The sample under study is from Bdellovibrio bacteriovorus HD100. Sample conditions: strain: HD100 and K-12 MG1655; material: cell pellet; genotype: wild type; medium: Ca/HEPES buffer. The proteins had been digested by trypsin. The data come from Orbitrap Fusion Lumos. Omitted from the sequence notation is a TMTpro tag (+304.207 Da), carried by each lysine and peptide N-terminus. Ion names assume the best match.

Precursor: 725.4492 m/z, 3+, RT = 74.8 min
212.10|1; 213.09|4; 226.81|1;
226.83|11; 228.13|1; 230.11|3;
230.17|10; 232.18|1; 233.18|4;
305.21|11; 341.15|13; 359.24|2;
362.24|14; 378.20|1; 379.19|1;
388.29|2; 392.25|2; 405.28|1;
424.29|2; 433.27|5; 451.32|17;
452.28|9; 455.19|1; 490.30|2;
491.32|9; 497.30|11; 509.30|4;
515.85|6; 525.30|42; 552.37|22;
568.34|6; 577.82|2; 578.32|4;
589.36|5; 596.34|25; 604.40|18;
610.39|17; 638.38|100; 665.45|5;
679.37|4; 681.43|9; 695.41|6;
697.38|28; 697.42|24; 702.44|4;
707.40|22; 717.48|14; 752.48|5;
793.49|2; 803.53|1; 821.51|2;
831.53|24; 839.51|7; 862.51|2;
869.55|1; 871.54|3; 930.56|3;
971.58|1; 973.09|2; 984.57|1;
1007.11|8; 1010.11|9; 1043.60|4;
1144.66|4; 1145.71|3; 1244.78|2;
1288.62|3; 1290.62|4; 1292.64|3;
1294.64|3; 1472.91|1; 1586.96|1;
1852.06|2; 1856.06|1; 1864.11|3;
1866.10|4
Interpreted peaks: 451.32 -> y1, 305.21 -> cleaved tag, 515.85 -> y3²⁺, 589.36 -> b3, 433.27 -> b1, 1144.66 -> b8, 702.44 -> b4, 930.56 -> b6, 871.54 -> y10²⁺, 1145.71 -> y4, 490.30 -> b2, 793.49 -> y8²⁺, 862.51 -> b10²⁺, 1244.78 -> y5, 1472.91 -> y7, 405.28 -> a1
Best hit: QGVIEVVDFKK (probable)
Chemical formula: C82[13C]21H171N17[15N]6O26
Intensity explained: 12%
Bond coverage: 8 of 10
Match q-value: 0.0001
Source protein: ABC-type organic solvent resistance transport system ATP-binding protein (Bd3412, Q6MHX2)
Protein's organism: Bdellovibrio bacteriovorus
Measured neutral mass: 2173.326 Da
Order not fixed by the main ion series: E5-V6, F9-K10
Probably mixed in: SVILNPDQYSSLTK (3+), giving 491.32 -> b2, 552.37 -> y2, 604.40 -> b3, 665.45 -> y3, 717.48 -> b4, 752.48 -> y4, 831.53 -> b5, 839.51 -> y5, 1043.60 -> b7